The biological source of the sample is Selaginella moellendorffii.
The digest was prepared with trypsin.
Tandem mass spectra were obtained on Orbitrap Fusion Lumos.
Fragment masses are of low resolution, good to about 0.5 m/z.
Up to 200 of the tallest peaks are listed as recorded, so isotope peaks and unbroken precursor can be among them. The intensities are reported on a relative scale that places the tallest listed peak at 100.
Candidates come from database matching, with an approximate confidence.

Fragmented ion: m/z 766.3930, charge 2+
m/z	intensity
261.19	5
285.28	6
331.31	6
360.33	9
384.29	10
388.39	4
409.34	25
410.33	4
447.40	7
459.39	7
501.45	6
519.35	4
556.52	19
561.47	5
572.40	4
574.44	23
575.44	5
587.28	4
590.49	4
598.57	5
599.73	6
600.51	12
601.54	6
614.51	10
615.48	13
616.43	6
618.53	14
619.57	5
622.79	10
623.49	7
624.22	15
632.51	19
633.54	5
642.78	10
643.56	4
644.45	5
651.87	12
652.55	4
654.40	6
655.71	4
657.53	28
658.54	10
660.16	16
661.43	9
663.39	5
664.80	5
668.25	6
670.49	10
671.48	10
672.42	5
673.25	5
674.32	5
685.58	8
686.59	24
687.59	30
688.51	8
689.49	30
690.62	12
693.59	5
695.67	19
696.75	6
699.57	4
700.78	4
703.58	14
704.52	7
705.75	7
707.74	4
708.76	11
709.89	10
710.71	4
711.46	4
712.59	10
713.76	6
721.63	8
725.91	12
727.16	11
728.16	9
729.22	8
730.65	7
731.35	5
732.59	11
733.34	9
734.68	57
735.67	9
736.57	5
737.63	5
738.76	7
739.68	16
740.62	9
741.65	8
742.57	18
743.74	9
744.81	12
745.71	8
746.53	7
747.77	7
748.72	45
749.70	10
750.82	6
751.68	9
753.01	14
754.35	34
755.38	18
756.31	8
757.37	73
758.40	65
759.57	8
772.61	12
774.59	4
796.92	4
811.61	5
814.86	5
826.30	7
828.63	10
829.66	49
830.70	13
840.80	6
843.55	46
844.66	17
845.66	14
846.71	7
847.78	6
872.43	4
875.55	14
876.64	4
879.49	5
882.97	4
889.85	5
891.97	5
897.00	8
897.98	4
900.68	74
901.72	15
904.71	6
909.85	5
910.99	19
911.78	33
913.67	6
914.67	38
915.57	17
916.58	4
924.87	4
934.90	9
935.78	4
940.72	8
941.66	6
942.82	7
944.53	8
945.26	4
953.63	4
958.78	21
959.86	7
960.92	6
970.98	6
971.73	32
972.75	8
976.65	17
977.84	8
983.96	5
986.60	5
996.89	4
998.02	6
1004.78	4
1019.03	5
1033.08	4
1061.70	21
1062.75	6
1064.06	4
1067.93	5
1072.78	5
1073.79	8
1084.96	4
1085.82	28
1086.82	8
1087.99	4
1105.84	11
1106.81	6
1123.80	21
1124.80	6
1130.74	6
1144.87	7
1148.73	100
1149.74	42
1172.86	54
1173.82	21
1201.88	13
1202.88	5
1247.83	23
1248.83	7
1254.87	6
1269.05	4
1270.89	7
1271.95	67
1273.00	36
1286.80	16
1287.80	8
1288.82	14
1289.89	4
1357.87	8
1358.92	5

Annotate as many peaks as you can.
y3 at 331.31 | y4 at 388.39 | y5 at 459.39 | y6 at 574.44 | y7 at 687.59 | y9 at 829.66 | y10 at 900.68 | y11 at 971.73 | y12 at 1085.82 | y13 at 1172.86 | y14 at 1271.95 | b3 at 360.33 | b4 at 447.40 | b5 at 561.47 | b6 at 632.51 | b7 at 703.58 | b8 at 774.59 | b10 at 958.78 | b11 at 1073.79 | b13 at 1201.88 | b14 at 1288.82 | y7-NH3 at 670.49 | y9-H2O at 811.61 | y14-NH3 at 1254.87 | b6-H2O at 614.51 | b6-NH3 at 615.48 | b7-H2O at 685.58 | b7-NH3 at 686.59 | b9-NH3 at 828.63 | b10-H2O at 940.72 | b14-H2O at 1270.89 | prec-H2O++ at 757.37 | y6 isotope at 575.44 | b6-NH3 isotope at 616.43 | b6 isotope at 633.54 | y7 isotope at 688.51 | b7 isotope at 704.52 | y9 isotope at 830.70 | y10 isotope at 901.72 | b10 isotope at 959.86 | y11 isotope at 972.75 | y12 isotope at 1086.82 | y13 isotope at 1173.82 | b13 isotope at 1202.88 | y14 isotope at 1273.00 | b14 isotope at 1289.89

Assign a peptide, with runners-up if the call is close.
LM[+15.9949]VSNAAAALDAGSPK - secure, 99%

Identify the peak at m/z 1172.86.
Peak m/z 1172.86 -> y13: the last 13 residues (SNAAAALDAGSPK), charge 1+.